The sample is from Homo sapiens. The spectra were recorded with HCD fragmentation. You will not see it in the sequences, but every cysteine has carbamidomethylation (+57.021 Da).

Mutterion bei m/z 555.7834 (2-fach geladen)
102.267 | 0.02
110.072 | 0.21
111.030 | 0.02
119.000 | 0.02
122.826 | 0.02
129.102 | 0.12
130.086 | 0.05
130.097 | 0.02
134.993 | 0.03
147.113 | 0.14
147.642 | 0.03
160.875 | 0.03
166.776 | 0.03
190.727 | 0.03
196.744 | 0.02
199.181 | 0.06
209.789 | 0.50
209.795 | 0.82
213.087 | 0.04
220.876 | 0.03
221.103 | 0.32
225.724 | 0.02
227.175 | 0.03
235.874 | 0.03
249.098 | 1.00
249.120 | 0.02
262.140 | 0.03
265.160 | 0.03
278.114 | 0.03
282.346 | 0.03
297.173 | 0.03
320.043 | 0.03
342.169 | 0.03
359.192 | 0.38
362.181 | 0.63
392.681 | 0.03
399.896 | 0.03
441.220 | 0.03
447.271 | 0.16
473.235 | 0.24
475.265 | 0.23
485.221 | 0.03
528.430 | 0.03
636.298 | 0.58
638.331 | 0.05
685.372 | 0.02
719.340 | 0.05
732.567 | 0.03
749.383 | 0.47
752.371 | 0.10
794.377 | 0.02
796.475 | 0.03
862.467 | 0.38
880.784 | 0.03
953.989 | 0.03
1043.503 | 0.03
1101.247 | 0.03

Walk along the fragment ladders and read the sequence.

The precursor has m/z 555.7834 and charge 2+, which gives a neutral mass of 1109.552 Da.

y ions: C-terminus first, starting mass water plus a proton (19.018):
y1 147.113: +128.095 = K
y2 262.140: +115.027 = D
y3 359.192: +97.052 = P
y4 473.235: +114.043 = N
y5 636.298: +163.063 = Y
y6 749.383: +113.085 = L/I
y7 862.467: +113.084 = L/I
From the last y ion to the whole peptide (MH+): 248.09 = maybe M(+15.99) + T; order not shown

b series read N-terminus first; origin at a proton (1.007):
b2 249.098: +248.091 = maybe M(+15.99) + T; order not shown
b3 362.181: +113.083 = L/I
b4 475.265: +113.084 = L/I
b5 638.331: +163.066 = Y
b6 752.371: +114.040 = N
Taking water and the last b ion from MH+ leaves 340.18 = a stretch of undetermined residues

Reading, N- to C-terminus: [gap 248.091]LLYNPDK (unresolved stretches are given as masses). Read L as L or I.

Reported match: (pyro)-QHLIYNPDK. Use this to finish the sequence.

- (pyro)-QH: calculated 248.091, observed 248.091
Whole peptide: calculated 1109.551 Da, measured 1109.552.

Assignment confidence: confident
Peak identities:
imm H 110.072
y1-H2O 129.102
y1-NH3 130.086
y1 147.113
int(LI-CO) 199.181
int(PD) 213.087
a2 221.103
int(LI) 227.175
b2 249.098
y2 262.140
int(YN) 278.114
y3-NH3 342.169
y3 359.192
b3 362.181
a4 447.271
y4 473.235
b4 475.265
y5 636.298
b5 638.331
y6 749.383
b6 752.371
y7 862.467